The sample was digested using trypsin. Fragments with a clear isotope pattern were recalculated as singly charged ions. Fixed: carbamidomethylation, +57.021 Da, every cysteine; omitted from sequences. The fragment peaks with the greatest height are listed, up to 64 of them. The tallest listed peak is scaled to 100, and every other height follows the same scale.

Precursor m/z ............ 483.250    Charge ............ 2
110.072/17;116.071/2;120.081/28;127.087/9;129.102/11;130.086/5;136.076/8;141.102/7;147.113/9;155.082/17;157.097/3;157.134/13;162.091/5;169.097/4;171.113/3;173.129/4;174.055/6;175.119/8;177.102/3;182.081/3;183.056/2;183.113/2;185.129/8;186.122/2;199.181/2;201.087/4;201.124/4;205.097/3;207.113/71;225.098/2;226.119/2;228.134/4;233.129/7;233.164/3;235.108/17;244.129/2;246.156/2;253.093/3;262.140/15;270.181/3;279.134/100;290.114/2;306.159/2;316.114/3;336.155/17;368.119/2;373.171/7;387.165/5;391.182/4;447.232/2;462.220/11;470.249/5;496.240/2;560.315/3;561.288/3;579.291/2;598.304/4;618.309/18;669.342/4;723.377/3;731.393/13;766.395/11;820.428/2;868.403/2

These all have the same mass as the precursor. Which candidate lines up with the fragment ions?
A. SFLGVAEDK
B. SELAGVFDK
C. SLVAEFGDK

Answer A: SFLGVAEDK. Matched b and y ions by option: 8 for A, 2 for B and 3 for C.

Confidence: 99%
Explained peaks: imm. F at 120.08 | y1-H2O at 129.10 | y1-NH3 at 130.09 | y1 at 147.11 | a2 at 207.11 | int GVA at 228.13 | b2 at 235.11 | y2-H2O at 244.13 | y2 at 262.14 | int LGV at 270.18 | int AED at 316.11 | y3-H2O at 373.17 | y3 at 391.18 | y4 at 462.22 | y5 at 561.29 | y6 at 618.31 | y7 at 731.39